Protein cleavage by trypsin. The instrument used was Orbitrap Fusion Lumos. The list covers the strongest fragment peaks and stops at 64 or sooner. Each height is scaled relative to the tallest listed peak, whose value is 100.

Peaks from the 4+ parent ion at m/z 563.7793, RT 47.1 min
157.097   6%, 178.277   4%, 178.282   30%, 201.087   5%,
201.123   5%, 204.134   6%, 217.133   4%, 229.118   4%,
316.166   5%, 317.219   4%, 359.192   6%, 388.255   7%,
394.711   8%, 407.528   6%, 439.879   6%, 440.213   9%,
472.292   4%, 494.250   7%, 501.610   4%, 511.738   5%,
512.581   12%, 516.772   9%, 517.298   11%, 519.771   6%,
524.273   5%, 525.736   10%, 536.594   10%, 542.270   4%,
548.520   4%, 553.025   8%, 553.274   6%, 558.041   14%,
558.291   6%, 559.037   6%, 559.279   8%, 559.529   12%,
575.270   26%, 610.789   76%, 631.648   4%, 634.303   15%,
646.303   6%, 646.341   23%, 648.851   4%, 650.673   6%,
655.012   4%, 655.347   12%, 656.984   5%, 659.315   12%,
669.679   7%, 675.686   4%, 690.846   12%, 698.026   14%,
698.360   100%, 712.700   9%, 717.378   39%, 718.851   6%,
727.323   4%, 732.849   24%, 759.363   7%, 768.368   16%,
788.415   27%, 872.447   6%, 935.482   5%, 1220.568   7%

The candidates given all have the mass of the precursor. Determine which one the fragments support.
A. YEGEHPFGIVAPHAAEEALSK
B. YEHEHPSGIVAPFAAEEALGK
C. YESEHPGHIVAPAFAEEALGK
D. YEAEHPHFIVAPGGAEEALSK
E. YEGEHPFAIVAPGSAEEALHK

B, YEHEHPSGIVAPFAAEEALGK.

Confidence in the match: 99%
Labelled peaks: internal-AE = 201.087, y2 = 204.134, internal-APF = 316.166, y3 = 317.219, y7²⁺ = 359.192, y4 = 388.255, y8²⁺ = 394.711, b11³⁺ = 407.528, b12³⁺ = 439.879, b12³⁺+i = 440.213, b14³⁺ = 512.581, y10²⁺ = 516.772, y5 = 517.298, b9²⁺ = 525.736, prec-H2O⁴⁺ = 559.279, prec-NH3⁴⁺ = 559.529, b10²⁺ = 575.270, b11²⁺ = 610.789, y6 = 646.341, b12²⁺ = 659.315, y7 = 717.378, b13²⁺ = 732.849, b14-H2O²⁺ = 759.363, b14²⁺ = 768.368, y8 = 788.415, y9 = 935.482, b11 = 1220.568